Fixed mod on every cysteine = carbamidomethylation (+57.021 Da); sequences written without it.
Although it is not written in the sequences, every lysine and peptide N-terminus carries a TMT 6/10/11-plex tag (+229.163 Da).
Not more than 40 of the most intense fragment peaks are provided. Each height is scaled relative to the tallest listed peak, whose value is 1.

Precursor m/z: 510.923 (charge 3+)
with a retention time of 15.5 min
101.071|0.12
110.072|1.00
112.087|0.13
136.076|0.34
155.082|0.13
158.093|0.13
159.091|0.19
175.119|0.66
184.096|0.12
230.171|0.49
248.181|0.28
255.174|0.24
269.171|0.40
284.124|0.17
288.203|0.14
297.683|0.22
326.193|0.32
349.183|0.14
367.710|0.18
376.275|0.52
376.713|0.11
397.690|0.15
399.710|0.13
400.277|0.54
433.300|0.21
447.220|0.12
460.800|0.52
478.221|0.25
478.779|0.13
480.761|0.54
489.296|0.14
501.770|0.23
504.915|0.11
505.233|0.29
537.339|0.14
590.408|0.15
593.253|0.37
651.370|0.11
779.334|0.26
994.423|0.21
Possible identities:
- VAHGGTWDQ(+0.98)SSR, probability 0.99
Modifications: deamidation on Q9 | Elemental formula: C62[13C]4H100N19[15N]O22 | Theoretical neutral mass: 1529.7426 Da | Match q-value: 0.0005 | Protein's organism: Rattus norvegicus | Order not fixed by the main ion series: V1-A2
Fragment ions: 110.072: imm. H, 112.087: imm. R-NH3, 158.093: y1-NH3, 159.091: imm. W, 175.119: y1, 230.171: tag ion, 269.171: b3(2+), 297.683: b4(2+), 326.193: b5(2+), 349.183: y3, 367.710: b6-H2O(2+), 376.713: b6(2+), 400.277: b2, 478.221: y4, 504.915: precursor-H2O(3+), 537.339: b3, 593.253: y5, 779.334: y6, 994.423: y9

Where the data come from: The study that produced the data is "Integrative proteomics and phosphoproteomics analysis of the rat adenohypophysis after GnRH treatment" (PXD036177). Organism: Rattus norvegicus. Sample details: material: adenohypophysis; multiplexed conditions: negative control and GnRH (gonadorelin) treated. For digestion, trypsin was used. The measurements used Q Exactive HF as the mass spectrometer and HCD for fragmentation.